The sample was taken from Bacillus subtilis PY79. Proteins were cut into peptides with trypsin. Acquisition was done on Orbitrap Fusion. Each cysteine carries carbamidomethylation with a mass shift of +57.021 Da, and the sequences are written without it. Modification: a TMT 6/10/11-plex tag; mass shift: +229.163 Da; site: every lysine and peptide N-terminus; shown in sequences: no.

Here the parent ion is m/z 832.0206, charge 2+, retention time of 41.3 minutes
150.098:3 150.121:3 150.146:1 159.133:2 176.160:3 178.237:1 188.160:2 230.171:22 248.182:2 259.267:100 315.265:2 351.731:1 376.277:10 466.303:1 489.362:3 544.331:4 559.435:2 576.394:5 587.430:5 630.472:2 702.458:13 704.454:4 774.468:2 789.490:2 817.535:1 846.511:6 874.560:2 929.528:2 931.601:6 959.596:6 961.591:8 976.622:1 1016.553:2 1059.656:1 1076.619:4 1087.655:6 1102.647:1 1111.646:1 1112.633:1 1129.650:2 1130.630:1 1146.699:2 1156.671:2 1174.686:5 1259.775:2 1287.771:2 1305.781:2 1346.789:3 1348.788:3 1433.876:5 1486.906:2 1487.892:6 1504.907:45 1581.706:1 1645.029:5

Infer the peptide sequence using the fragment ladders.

The neutral mass is 1662.027 Da for the 2+ precursor at m/z 832.0206.

y ladder from the C-terminus, baseline water + proton = 19.018:
y1 376.277: +357.259 = K(+229.16)
y2 489.362: +113.085 = L/I
y3 576.394: +87.032 = S
y4 704.454: +128.060 = Q
y5 817.535: +113.081 = L/I
y6 874.560: +57.025 = G
y7 961.591: +87.031 = S
y8 1076.619: +115.028 = D
From the last y ion to the intact peptide (MH+): 586.41 = K(+229.16) with the terminal +229.16

With a proton (1.007) as the starting point, the b ladder from the N-terminus reads:
b1 587.430: +586.423 = K(+229.16) with the terminal +229.16
b2 702.458: +115.028 = D
b3 789.490: +87.032 = S
b4 846.511: +57.021 = G
b5 959.596: +113.085 = L/I
b6 1087.655: +128.059 = Q
b7 1174.686: +87.031 = S
b8 1287.771: +113.085 = L/I
Gap from the last b ion to MH+ - H2O: 357.25 = K(+229.16)

Assigned peptide KDSGIQSLK, theoretical mass 1662.028 Da. The masses do not tell L from I, so that choice is not read from the ladders.

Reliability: confident, 99%
Explained peaks:
ion	m/z
intact tag	230.171
y1	376.277
y2	489.362
b6++	544.331
a1	559.435
y3	576.394
b1	587.430
b2	702.458
y4	704.454
b3	789.490
y5	817.535
b4	846.511
y6	874.560
a5	931.601
b5	959.596
y7	961.591
a6	1059.656
y8	1076.619
b6	1087.655
a7	1146.699
b7-H2O	1156.671
b7	1174.686
a8	1259.775
b8	1287.771